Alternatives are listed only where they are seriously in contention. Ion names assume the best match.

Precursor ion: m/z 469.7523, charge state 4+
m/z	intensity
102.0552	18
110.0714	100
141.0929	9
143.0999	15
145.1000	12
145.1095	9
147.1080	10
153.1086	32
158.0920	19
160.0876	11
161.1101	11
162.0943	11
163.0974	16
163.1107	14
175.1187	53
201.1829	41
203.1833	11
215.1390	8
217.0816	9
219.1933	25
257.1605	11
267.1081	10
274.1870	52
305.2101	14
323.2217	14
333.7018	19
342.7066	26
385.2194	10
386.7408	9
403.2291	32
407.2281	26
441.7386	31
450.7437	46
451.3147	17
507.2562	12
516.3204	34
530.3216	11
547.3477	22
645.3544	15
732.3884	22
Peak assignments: y1 +R at 175.1187, y2 +V at 274.1870, y3 +E at 403.2291, y5 +EL at 645.3544, y6 +S at 732.3884, b2 +NK[+304.2054] at 547.3477, b3++ +H at 342.7066, b4++ +E at 407.2281, b5++ +S at 450.7437, y1-NH3 at 158.0920, y2-NH3 at 257.1605, y3-H2O at 385.2194, b2-NH3 at 530.3216, b3-H2O++ at 333.7018, b5-H2O++ at 441.7386, b6-H2O++ at 507.2562, internal ES at 217.0816, internal HE at 267.1081, immonium E at 102.0552, immonium H at 110.0714, tag ion at 305.2101
Likeliest peptide: NK[+304.2054]HESMISELEVR
Confidence: 0.99
PTMs: an iTRAQ 8-plex tag on K2
Elemental formula: C72[13C]7H134N23[15N]O26S
Share of listed intensity explained: 64%
Bond coverage: 9 of 12
Species: Homo sapiens

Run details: Species of origin: Homo sapiens. The study looks for proteins that differ in uterosacral ligament connective tissue between women with pelvic organ prolapse and control women. Tissue from four prolapse patients and four controls was labelled with iTRAQ, and the labelled samples were pooled and analysed together; candidates were checked by western blot. Experimental condition: material: uterosacral ligament connective tissue. Peptides were generated by digestion with trypsin. Instrument for these spectra: Q Exactive.